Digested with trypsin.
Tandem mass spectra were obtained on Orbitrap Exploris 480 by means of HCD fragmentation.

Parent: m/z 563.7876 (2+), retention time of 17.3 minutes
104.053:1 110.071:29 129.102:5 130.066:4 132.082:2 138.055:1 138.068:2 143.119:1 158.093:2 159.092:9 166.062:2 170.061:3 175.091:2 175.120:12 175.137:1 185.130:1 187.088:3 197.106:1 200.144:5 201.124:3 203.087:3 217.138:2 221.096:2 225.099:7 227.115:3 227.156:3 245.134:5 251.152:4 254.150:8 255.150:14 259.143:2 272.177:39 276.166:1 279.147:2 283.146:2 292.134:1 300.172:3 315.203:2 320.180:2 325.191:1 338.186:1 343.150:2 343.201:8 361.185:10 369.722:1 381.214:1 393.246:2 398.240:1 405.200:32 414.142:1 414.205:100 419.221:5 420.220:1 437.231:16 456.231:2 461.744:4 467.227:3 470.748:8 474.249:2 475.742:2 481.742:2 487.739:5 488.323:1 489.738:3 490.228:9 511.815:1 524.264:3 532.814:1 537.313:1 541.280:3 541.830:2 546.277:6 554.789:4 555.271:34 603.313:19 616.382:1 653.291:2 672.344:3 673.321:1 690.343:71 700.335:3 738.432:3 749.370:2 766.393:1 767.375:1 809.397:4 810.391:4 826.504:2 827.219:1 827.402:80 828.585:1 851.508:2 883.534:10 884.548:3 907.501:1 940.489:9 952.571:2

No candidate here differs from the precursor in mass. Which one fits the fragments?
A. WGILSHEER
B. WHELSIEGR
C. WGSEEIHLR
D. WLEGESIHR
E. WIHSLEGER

WIHSLEGER (E). Matched fragment ions of the b and y series: 3 for A, 5 for B, 3 for C, 6 for D and 13 for E.

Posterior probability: 99%
Fragment assignments:
ion	m/z
immonium H	110.07
y1-17	158.09
immonium W	159.09
y1	175.12
internal-SL	201.12
internal-HS	225.10
internal-IH	251.15
a2	272.18
b2	300.17
internal-IHS	338.19
y3	361.19
y7-18(2+)	405.20
y7(2+)	414.21
b3-18	419.22
b3	437.23
y8-18(2+)	461.74
internal-HSLE	467.23
y8(2+)	470.75
y4	490.23
b4	524.26
precursor-18(2+)	554.79
precursor-17(2+)	555.27
y5	603.31
y6-17	673.32
y6	690.34
b6	766.39
y7-18	809.40
y7	827.40
y8	940.49
Likely also present: SRGPIQVLTR, 2+, precursor 563.84. Ions: y2 276.17, y4 488.32, y5 616.38, b7 738.43, b8 851.51, y8 883.53